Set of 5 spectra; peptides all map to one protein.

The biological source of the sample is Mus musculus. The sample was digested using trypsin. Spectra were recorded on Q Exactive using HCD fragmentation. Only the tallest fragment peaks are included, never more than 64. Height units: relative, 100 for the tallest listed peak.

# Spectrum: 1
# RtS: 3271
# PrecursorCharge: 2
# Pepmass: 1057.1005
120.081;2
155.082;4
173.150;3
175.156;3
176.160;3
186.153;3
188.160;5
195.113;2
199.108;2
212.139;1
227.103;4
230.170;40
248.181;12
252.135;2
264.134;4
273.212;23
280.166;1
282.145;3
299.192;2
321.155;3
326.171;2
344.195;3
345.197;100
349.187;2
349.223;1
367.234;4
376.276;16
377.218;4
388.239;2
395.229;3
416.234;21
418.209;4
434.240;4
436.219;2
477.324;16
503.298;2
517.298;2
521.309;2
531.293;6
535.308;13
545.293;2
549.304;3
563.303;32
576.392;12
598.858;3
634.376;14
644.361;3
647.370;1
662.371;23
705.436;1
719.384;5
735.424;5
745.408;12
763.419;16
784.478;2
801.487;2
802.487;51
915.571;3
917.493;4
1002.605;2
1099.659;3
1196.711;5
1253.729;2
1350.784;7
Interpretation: (+229.16)-N(+0.98)AFVTPGPPSIPEVTK(+229.16) 99%
Fragment assignments: {"120.081": "imm F", "155.082": "int PG", "195.113": "int PP", "199.108": "int TP", "227.103": "int PE", "230.170": "cleaved tag", "252.135": "int PGP", "264.134": "int PPS-H2O", "282.145": "int PPS", "326.171": "int PEV", "345.197": "b1", "349.187": "int PGPP", "376.276": "y1", "388.239": "a2", "395.229": "int PPSI", "416.234": "b2", "436.219": "int PGPPS", "477.324": "y2", "535.308": "a3", "545.293": "b3-H2O", "549.304": "int PGPPSI", "563.303": "b3", "576.392": "y3", "598.858": "y9²⁺", "634.376": "a4", "644.361": "b4-H2O", "662.371": "b4", "705.436": "y4", "735.424": "a5", "745.408": "b5-H2O", "763.419": "b5", "784.478": "y5-H2O", "802.487": "y5", "915.571": "y6", "917.493": "b7", "1002.605": "y7", "1099.659": "y8", "1196.711": "y9", "1253.729": "y10", "1350.784": "y11"}

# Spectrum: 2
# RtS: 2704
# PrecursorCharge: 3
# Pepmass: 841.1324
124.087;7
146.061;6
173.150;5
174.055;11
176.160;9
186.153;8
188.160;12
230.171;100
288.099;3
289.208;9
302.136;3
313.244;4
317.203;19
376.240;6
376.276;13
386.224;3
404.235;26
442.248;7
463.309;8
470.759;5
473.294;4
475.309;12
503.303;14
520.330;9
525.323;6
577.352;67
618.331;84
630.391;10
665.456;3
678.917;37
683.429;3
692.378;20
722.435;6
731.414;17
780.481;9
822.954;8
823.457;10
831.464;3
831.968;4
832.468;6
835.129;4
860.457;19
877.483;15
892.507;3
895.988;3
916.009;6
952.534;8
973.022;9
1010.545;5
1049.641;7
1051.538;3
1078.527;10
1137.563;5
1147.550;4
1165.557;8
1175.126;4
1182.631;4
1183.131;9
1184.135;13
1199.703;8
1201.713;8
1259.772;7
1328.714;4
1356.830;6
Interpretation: (+229.16)-SSVDLEW(+31.99)SPPLK(+229.16)DGGSK(+229.16) 90%
Fragment assignments: {"230.171": "cleaved tag", "289.208": "a1", "302.136": "int SVD", "317.203": "b1", "376.240": "a2", "376.276": "y1", "386.224": "b2-H2O", "404.235": "b2", "463.309": "y2", "473.294": "int K(+229.16)D", "475.309": "a3", "503.303": "b3", "520.330": "y3", "525.323": "y6²⁺", "577.352": "y4", "618.331": "b4", "630.391": "y8²⁺", "665.456": "int PPLK(+229.16)", "678.917": "y9²⁺", "683.429": "int PLK(+229.16)D", "692.378": "y5", "722.435": "y10²⁺", "731.414": "b5", "780.481": "int PPLK(+229.16)D", "822.954": "y11-NH3²⁺", "823.457": "y11-NH3²⁺ isotope", "831.464": "y11²⁺", "831.968": "y11²⁺ isotope", "832.468": "a6", "835.129": "p-H2O³⁺", "860.457": "b6", "895.988": "y12²⁺", "952.534": "y13²⁺", "973.022": "b13²⁺", "1049.641": "y6", "1078.527": "b7", "1137.563": "a8", "1147.550": "b8-H2O", "1165.557": "b8", "1259.772": "y8", "1356.830": "y9"}

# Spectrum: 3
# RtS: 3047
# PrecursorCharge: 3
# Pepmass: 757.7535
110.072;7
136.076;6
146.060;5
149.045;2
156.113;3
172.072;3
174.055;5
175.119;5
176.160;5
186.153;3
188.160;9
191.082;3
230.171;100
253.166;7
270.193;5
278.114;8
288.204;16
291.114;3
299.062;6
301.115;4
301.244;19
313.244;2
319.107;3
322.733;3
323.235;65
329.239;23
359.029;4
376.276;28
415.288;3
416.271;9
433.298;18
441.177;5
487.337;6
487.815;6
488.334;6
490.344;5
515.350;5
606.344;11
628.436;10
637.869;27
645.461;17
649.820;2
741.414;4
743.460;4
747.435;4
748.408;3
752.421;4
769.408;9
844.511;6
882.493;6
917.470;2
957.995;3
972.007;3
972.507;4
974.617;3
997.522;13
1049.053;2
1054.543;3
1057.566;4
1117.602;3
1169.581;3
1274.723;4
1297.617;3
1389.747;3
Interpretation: (+229.16)-VSW(+3.99)YLDGNEITDLRK(+229.16) 90%
Fragment assignments: {"136.076": "imm Y", "172.072": "int GN", "230.171": "cleaved tag", "270.193": "int LR", "278.114": "int SW(+3.99)", "301.115": "int GNE", "301.244": "a1", "323.235": "y3²⁺", "329.239": "b1", "376.276": "y1", "416.271": "b2", "441.177": "int SW(+3.99)Y", "487.815": "y6²⁺", "515.350": "y2-NH3", "606.344": "b3", "628.436": "y3-NH3", "637.869": "y9²⁺", "645.461": "y3", "741.414": "a4", "743.460": "y4-NH3", "769.408": "b4", "844.511": "y5-NH3", "882.493": "b5", "972.007": "y14²⁺", "972.507": "y14²⁺ isotope", "974.617": "y6", "997.522": "b6", "1054.543": "b7", "1274.723": "y9", "1297.617": "b9", "1389.747": "y10"}

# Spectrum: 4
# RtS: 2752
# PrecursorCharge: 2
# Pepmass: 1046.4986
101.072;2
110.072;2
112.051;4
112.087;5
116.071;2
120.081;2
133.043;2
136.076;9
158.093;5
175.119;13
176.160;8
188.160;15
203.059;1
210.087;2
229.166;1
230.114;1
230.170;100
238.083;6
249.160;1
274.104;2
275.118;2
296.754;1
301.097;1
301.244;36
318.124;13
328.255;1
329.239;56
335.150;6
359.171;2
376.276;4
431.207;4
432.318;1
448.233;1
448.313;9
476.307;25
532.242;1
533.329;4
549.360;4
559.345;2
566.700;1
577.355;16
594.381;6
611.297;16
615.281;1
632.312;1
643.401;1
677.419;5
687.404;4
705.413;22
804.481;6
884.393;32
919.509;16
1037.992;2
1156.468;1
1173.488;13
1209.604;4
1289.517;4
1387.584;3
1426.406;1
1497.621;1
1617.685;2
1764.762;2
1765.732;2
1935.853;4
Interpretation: (+229.16)-VFTQVDSSDSGEYIC(+57.02)R 99%
Fragment assignments: {"101.072": "imm Q", "112.087": "imm R-NH3", "120.081": "imm F", "133.043": "imm C(cam)", "136.076": "imm Y", "158.093": "y1-NH3", "175.119": "y1", "230.114": "int TQ", "230.170": "cleaved tag", "274.104": "int SGE", "301.244": "a1", "318.124": "y2-NH3", "329.239": "b1", "335.150": "y2", "431.207": "y3-NH3", "448.233": "y3", "448.313": "a2", "476.307": "b2", "549.360": "a3", "559.345": "b3-H2O", "577.355": "b3", "611.297": "y4", "677.419": "a4", "687.404": "b4-H2O", "705.413": "b4", "804.481": "b5", "884.393": "y7", "919.509": "b6", "1037.992": "p-NH3²⁺", "1156.468": "y10-NH3", "1173.488": "y10", "1387.584": "y12", "1497.621": "y13-H2O"}

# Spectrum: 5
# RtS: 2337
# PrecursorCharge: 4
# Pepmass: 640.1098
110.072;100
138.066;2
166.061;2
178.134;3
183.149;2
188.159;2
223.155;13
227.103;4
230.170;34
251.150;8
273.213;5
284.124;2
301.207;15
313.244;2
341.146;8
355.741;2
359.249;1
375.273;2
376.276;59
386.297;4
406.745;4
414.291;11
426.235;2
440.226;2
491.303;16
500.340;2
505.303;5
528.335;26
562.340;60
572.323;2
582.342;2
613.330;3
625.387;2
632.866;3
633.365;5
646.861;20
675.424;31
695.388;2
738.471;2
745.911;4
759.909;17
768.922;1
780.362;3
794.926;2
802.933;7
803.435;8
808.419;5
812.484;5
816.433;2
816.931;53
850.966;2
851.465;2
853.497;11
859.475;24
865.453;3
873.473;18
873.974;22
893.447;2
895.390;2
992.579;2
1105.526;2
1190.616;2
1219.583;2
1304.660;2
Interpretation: (+229.16)-AINPIDRPGEPENLHIADK(+229.16) 99%
Fragment assignments: {"110.072": "imm H", "223.155": "int LH-CO", "227.103": "int EP", "230.170": "cleaved tag", "251.150": "int LH", "273.213": "a1", "284.124": "int PGE", "301.207": "b1", "341.146": "int PEN", "359.249": "y1-NH3", "376.276": "y1", "386.297": "a2", "406.745": "y5²⁺", "414.291": "b2", "440.226": "int RPGE", "491.303": "y2", "500.340": "a3", "505.303": "b7²⁺", "528.335": "b3", "562.340": "y3", "582.342": "b9²⁺", "625.387": "b4", "646.861": "b10²⁺", "675.424": "y4", "695.388": "b11²⁺", "738.471": "b5", "759.909": "b12²⁺", "808.419": "b13-NH3²⁺", "812.484": "y5", "816.931": "b13²⁺", "853.497": "b6", "873.473": "b14²⁺", "873.974": "b14²⁺ isotope", "992.579": "b7-NH3"}

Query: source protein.
Titin (Ttn, A2ASS6).